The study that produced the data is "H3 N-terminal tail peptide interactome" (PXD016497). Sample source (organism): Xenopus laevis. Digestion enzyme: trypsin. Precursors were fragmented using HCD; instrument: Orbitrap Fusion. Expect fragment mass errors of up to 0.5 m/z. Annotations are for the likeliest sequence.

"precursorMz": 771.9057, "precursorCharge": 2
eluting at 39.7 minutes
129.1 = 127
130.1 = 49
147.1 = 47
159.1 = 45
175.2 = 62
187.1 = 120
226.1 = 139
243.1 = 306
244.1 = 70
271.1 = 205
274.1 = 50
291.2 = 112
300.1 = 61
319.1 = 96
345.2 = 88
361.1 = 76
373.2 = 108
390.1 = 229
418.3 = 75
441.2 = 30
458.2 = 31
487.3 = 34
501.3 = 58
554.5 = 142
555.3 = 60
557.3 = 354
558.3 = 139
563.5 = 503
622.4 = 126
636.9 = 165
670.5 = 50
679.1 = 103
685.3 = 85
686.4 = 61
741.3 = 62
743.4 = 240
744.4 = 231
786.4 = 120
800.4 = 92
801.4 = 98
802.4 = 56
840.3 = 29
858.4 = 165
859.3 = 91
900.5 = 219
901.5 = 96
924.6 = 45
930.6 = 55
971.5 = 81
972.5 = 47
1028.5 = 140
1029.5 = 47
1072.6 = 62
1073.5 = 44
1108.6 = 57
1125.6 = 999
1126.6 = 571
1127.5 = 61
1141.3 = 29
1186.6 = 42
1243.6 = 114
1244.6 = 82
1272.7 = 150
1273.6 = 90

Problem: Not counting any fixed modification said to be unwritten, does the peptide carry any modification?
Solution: No, there is none to report.

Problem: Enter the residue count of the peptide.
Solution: 15 residues in total.

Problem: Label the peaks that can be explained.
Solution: 175.2: y1; 243.1: a4; 271.1: b4; 274.1: y2; 361.1: y3; 390.1: a5; 418.3: b5; 487.3: a6; 554.5: y10-H2O++; 557.3: y5; 558.3: y5 M+1; 563.5: y10++; 636.9: y11++; 685.3: y6; 743.4: y14++; 786.4: y7; 840.3: b9-H2O; 858.4: b9; 859.3: b9 M+1; 900.5: y8; 901.5: y8 M+1; 1028.5: y9; 1029.5: y9 M+1; 1108.6: y10-NH3; 1125.6: y10; 1126.6: y10 M+1; 1272.7: y11; 1273.6: y11 M+1

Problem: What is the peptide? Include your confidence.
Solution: GGGVFPQNTQPVSVR
How sure: secure
Runners-up: none

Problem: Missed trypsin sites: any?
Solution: No site was missed.

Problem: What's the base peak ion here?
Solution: Ion y10 is the peak at m/z 1125.6: the last 10 residues (PQNTQPVSVR), charge 1+.